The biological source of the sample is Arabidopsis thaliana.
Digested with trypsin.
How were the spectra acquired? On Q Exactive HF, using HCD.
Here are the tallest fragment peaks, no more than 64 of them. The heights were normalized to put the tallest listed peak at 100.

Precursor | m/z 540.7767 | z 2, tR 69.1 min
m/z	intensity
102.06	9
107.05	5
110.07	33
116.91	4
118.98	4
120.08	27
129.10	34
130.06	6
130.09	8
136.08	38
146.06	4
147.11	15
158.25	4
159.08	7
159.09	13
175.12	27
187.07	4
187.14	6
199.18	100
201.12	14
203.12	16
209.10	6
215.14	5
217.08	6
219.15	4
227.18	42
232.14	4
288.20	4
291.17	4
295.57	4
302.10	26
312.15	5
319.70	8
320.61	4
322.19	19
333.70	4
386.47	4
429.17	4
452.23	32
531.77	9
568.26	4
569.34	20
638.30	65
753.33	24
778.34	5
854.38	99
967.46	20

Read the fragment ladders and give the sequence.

Precursor record: m/z 540.7767 | charge 2+ | neutral mass 1079.539 Da.

The y ladder begins at 19.018 (water plus a proton) and is read from the C-terminus:
y1 175.12: +156.10 = R
y2 232.14: +57.02 = G
y4 452.23: +220.09 = a mass that would fit G + Y
y5 638.30: +186.07 = W
y6 753.33: +115.03 = D
y7 854.38: +101.05 = T
y8 967.46: +113.08 = L/I
The last y ion falls 113.09 short of MH+, which corresponds to L/I

Sequence with mass gaps: LLTDW[220.09]GR. Mass does not tell L from I, so L stands for either.

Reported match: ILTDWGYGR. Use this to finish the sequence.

220.09 = GY (calculated 220.085)
Total: 1079.540 Da calculated, 1079.539 Da from the precursor.

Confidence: confident
Peak identities: 175.12 y1; 232.14 y2; 452.23 y4; 638.30 y5; 753.33 y6; 854.38 y7; 967.46 y8; 227.18 b2; 199.18 a2; 531.77 precursor-H2O²⁺; 187.14 int. LT-CO; 215.14 int. LT; 217.08 int. TD; 136.08 Imm-Y; 159.09 Imm-W